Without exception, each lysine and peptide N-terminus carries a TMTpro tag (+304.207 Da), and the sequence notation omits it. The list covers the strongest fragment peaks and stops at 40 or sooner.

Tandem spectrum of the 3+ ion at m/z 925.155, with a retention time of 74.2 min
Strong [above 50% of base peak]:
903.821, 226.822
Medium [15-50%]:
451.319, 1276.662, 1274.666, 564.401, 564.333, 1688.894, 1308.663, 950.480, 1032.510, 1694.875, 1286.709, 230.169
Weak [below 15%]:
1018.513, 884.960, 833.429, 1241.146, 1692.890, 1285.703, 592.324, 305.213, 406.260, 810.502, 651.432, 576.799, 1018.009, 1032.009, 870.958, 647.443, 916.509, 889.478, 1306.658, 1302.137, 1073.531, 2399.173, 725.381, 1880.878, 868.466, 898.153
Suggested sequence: TGEQFERPVTVGYMYM(ox)LK
Probability: 98%
Modified residues: oxidation on M16
Molecular formula: C113[13C]14H199N25[15N]4O35S2
Matched peaks: 305.213 is whole tag | 406.260 is b1 | 451.319 is y1 | 564.333 is a3 | 564.401 is y2 | 576.799 is b7²⁺ | 592.324 is b3 | 647.443 is y3-CH4SO | 725.381 is b10²⁺ | 810.502 is y4-CH4SO | 884.960 is b13²⁺ | 889.478 is y12²⁺ | 903.821 is p-CH4SO³⁺ | 950.480 is b14²⁺ | 1032.009 is b15²⁺ | 1032.510 is b15²⁺ iso1

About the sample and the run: Protein cleavage by trypsin. Analysis was carried out on Orbitrap Fusion Lumos.